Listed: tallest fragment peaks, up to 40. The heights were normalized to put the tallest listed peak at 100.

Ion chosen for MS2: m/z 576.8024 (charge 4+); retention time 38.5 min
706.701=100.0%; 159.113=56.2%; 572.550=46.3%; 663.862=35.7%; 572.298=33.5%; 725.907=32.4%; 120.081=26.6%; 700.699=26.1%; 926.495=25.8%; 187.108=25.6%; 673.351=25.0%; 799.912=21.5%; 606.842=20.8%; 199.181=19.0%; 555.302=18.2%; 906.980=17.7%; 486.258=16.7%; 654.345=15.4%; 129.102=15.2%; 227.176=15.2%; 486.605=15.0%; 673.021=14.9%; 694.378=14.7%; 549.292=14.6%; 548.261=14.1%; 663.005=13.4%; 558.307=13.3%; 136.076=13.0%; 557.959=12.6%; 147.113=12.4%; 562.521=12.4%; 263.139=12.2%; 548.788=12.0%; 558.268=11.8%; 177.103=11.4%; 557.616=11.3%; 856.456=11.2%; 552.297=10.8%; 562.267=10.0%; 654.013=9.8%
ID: SVTGFTITDEKVHLYHSIEK
Estimated probability: 0.90
Precursor error: +0.3 ppm
Bonds covered: 7 of 19
Observed mass: 2303.180 Da
Residues the ladder does not order: S1-V2, T8-E19
Peak identities: 120.081 is imm(F), 129.102 is y1-H2O, 136.076 is imm(Y), 147.113 is y1, 159.113 is a2, 187.108 is b2, 572.298 is parent-H2O 4+, 572.550 is parent-NH3 4+, 654.013 is y16 3+, 654.345 is y16 3+ M+1, 673.021 is y17 3+, 673.351 is y17 3+ M+1, 706.701 is y18 3+, 799.912 is y13 2+, 856.456 is y14 2+, 906.980 is y15 2+

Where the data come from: Sample conditions: run type: standard. Fragmented by HCD. Sample: chemically synthesised peptides.